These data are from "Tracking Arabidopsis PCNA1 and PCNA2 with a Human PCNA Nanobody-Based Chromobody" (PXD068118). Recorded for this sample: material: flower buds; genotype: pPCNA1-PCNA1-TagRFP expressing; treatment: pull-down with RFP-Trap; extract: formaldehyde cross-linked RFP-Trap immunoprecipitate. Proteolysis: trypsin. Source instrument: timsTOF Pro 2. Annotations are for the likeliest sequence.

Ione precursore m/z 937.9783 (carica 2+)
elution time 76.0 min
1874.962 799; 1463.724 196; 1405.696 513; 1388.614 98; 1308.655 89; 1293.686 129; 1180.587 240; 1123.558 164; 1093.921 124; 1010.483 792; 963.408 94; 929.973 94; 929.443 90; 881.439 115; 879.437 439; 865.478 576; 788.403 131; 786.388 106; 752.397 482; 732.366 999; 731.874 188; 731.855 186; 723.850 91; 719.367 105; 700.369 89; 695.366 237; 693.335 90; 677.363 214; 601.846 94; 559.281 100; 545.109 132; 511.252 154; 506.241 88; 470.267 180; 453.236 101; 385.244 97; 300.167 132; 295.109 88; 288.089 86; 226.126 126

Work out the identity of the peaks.
b5 (470.27) | b7-18 (677.36) | b7 (695.37) | y13^2+ (731.86) | y6 (732.37) | b8 (752.40) | y14^2+ (788.40) | b9 (865.48) | y7 (879.44) | y8 (1010.48) | y9 (1123.56) | y10 (1180.59) | y11 (1308.66) | y12 (1405.70)

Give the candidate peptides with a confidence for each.
ALDLGPQGIMFPMIESR
Conf.: 0.99